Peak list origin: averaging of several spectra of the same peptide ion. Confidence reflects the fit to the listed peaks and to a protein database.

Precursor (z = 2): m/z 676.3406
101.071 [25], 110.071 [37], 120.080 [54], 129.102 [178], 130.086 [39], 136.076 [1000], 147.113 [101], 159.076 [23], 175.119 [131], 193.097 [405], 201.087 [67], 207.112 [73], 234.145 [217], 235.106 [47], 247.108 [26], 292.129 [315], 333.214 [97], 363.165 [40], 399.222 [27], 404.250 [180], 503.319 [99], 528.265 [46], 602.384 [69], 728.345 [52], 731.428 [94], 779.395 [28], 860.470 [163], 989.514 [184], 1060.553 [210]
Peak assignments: y(1) +K 147.113 | y(2) +S 234.145 | y(3) +V 333.214 | y(4) +A 404.250 | y(5) +V 503.319 | y(6) +V 602.384 | y(7) +E 731.428 | y(8) +D(me) 860.470 | y(9) +E 989.514 | y(10) +A 1060.553 | b(3) +AGY 292.129 | b(4) +A 363.165 | y(1)-18 129.102 | y(1)-17 130.086 | a(2) 101.071 | internal AE 201.087 | internal YA-28 207.112 | internal YA 235.106 | internal EVVA 399.222 | immonium Y 136.076
Assignment: AGYAED(me)EVVAVSK
P(correct): 90%
Mods: methylation on D6; Theoretical neutral mass: 1350.6667 Da; Explained intensity: 80%; Bonds covered: 10 of 12

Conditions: Origin (species): Escherichia coli. The data were collected using HCD fragmentation.